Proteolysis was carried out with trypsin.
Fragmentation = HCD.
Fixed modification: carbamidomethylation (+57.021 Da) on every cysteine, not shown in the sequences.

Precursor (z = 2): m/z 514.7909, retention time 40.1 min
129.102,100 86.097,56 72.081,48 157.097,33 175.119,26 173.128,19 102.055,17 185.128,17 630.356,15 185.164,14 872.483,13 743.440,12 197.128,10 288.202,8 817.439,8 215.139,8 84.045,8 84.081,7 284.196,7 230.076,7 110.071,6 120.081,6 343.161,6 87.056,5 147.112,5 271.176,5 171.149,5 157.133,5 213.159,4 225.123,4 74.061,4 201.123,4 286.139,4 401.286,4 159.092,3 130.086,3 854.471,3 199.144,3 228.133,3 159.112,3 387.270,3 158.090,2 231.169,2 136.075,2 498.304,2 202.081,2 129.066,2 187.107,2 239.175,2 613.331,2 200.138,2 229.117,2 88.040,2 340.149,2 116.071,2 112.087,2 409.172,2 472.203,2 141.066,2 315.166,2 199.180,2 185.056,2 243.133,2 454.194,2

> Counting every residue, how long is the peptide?
Peptide length = 9 residues.

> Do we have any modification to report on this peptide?
Modifications to report: none.

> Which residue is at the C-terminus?
Arginine, R.

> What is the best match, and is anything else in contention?
GVELDNIIR [fairly high]

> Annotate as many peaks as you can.
72.081 = Imm-V, 84.045 = Imm-E-H2O, 86.097 = Imm-L/I, 87.056 = Imm-N, 88.040 = Imm-D, 102.055 = Imm-E, 112.087 = Imm-R-NH3, 129.102 = a2, 157.097 = b2, 158.090 = y1-NH3, 175.119 = y1, 200.138 = internal-NI-CO, 201.123 = internal-VE-CO, 202.081 = internal-DN-CO, 215.139 = internal-EL-CO, 225.123 = internal-EL-H2O, 228.133 = internal-NI, 229.117 = internal-VE, 230.076 = internal-DN, 243.133 = internal-EL, 271.176 = y2-NH3, 286.139 = b3, 288.202 = y2, 343.161 = internal-LDN, 401.286 = y3, 472.203 = internal-ELDN, 498.304 = y4-NH3, 613.331 = y5-NH3, 630.356 = y5, 743.440 = y6, 872.483 = y7

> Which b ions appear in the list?
b2 and b3.